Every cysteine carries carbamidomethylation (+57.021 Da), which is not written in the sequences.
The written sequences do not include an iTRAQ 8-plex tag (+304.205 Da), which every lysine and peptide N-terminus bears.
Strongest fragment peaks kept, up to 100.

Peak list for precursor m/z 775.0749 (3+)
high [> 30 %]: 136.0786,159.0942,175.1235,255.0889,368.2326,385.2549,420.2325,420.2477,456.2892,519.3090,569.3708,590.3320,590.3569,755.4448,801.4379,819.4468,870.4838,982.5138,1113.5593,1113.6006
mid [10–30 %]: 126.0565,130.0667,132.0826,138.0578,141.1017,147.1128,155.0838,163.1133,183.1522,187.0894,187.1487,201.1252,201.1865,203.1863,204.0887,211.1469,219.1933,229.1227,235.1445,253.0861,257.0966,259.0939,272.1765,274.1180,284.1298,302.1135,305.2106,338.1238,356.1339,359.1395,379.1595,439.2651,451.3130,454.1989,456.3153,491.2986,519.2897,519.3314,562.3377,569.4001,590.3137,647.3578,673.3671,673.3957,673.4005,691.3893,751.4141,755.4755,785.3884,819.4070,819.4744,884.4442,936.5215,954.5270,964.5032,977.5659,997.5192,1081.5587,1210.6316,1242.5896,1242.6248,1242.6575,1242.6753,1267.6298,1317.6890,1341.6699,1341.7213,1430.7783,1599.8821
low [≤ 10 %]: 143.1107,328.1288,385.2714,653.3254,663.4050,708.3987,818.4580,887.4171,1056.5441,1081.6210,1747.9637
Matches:
1) DVATQYVEGWDWIAPIR, 0.99
Formula: C101[13C]7H159N26[15N]O30
Monoisotopic mass: 2322.1951 Da
Bond coverage: 14 of 16
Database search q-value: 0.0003
Measured neutral mass: 2322.203 Da
Fragment matches:
y3: 385.2549
y4: 456.2892
y5: 569.3708
y6: 755.4448
y7: 870.4838
y8: 1056.5441
y9: 1113.6006
y10: 1242.6248
y11: 1341.6699
b1: 420.2325
b2: 519.3090
b3: 590.3569
b4: 691.3893
b5: 819.4468
b6: 982.5138
b7: 1081.5587
b8: 1210.6316
b9: 1267.6298
y3-17: 368.2326
y4-17: 439.2651
b4-18: 673.3671
b5-18: 801.4379
b6-18: 964.5032
a3: 562.3377
int. WD-28: 274.1180
int. WD: 302.1135
imm Y: 136.0786
imm W: 159.0942
tag ion: 305.2106

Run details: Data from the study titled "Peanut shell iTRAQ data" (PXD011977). Biological source: Arachis hypogaea. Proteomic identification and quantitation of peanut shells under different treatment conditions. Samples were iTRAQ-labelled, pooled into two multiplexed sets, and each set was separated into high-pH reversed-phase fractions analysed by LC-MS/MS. The sample: run type: fraction series; material: shell; extract: high-pH reversed-phase peptide fraction; itraq channels: mixed treatment conditions. Proteins were subjected to digestion with trypsin. Data were collected on TripleTOF 5600.